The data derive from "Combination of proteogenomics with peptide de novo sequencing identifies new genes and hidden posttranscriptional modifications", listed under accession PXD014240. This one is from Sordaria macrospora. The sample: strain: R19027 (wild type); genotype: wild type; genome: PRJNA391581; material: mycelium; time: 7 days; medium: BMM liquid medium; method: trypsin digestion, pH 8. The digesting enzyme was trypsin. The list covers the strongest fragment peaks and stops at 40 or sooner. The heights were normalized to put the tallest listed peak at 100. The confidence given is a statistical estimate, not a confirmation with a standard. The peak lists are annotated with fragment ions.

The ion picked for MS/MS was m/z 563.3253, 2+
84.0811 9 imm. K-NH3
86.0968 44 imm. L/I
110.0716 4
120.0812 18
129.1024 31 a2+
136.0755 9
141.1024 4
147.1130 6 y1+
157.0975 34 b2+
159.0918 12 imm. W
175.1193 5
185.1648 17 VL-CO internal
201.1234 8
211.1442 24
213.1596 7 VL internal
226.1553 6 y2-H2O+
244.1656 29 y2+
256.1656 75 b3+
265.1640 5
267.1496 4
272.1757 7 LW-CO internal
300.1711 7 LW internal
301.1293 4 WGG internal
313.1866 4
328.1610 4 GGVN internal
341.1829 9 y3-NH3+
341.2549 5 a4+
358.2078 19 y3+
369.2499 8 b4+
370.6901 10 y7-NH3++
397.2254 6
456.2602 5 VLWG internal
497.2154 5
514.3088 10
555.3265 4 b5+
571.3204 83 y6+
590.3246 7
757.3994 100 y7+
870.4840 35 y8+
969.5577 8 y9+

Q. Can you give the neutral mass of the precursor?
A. The neutral mass is 1124.636 Da, from (m/z − 1.00728) × 2.

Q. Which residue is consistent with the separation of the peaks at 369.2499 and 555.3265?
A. That is a gap of 186.0766, so it matches tryptophan (W) (residue mass 186.0793).

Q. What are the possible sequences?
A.
- GVVLWGGVNPK: near certain

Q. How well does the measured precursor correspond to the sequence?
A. The theoretical value, m/z 563.3244, yields a relative error of +1.6 ppm.

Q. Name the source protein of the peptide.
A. Uncharacterized protein (SMACR_06385, A0A8S8ZIQ0), residues 413 to 423.

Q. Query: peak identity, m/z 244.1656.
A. That's y2+ at m/z 244.1656, in other words the last 2 residues (PK), charge 1+.

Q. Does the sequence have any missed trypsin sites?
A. Missed sites: 0.